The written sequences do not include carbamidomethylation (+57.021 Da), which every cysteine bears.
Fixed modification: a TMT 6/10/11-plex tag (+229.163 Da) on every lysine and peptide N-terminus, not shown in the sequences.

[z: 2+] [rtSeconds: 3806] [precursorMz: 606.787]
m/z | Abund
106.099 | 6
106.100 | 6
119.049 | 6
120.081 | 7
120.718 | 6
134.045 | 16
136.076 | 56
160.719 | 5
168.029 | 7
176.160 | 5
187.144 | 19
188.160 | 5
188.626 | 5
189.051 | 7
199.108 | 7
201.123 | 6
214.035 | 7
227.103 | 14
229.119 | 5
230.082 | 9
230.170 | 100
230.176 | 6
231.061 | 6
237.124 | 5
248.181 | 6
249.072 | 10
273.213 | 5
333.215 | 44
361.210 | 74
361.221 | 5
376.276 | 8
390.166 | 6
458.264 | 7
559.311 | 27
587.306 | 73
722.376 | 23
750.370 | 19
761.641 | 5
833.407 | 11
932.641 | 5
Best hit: MPEYTIDD
Conf.: very strong
Modified residues: only the fixed ones
Molecular formula: C50[13C]4H82N9[15N]O19S
Calculated mass: 1211.5583 Da
Bonds covered: 6 of 7
Protein: CG9135 protein (Dmel\CG9135, Q9VMI5)
Protein's organism: Drosophila melanogaster
Observed mass: 1211.559 Da
Residues whose order the peaks leave open: T5-I6
Annotation:
134.045 y1 +D
249.072 y2 +D
361.210 b1 +M
458.264 b2 +P
587.306 b3 +E
750.370 b4 +Y
231.061 y2-H2O
833.407 b5-H2O
333.215 a1
559.311 a3
722.376 a4
199.108 PE-CO internal
201.123 ID-CO internal
227.103 PE internal
229.119 ID internal
390.166 PEY internal
136.076 imm. Y
230.170 intact tag

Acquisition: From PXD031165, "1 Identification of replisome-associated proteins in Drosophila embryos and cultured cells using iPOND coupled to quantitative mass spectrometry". Species: Drosophila melanogaster. Peptides were generated by digestion with trypsin. Frag. method: HCD.